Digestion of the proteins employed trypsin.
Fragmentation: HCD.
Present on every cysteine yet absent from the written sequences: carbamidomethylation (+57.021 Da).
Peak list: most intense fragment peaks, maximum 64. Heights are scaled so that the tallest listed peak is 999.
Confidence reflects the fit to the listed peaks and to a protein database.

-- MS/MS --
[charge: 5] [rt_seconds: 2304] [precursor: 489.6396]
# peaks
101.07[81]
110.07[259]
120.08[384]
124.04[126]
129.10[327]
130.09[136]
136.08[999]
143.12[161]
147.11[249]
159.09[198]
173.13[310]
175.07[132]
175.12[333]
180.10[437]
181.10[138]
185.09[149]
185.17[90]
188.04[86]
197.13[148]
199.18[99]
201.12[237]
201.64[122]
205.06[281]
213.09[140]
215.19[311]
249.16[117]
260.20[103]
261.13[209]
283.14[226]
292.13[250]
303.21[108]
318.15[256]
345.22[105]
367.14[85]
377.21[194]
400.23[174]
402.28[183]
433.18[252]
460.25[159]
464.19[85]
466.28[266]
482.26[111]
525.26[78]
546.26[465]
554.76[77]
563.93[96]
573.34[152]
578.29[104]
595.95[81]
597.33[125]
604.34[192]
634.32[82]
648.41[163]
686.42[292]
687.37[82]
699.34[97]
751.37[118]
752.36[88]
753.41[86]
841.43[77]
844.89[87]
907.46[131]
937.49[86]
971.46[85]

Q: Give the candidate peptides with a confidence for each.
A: IM[+15.9949]GLDLPDGGHLTHGYM[+15.9949]SDVKR
Confidence: 0.99

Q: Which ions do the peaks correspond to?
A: 136.08: immonium Y; 546.26: b5; 175.12: y1; 110.07: immonium H; 318.15: b3; 433.18: M[+15.9949]GLD internal; 261.13: b2; 604.34: y5; 402.28: y3; 197.13: b2-CH4SO; 907.46: y8-CH4SO; 201.64: y3^2+; 751.37: y6; 482.26: b5-CH4SO; 303.21: y2; 844.89: y15^2+; 367.14: DGGH internal; 971.46: y8; 464.19: PDGGH internal; 595.95: y16^3+; 525.26: y14^3+; 554.76: y9^2+

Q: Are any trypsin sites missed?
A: Number missed: 1, directly after K21.

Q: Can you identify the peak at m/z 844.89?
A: At m/z 844.89: y15^2+, corresponding to the last 15 residues (DGGHLTHGYMSDVKR), charge 2+.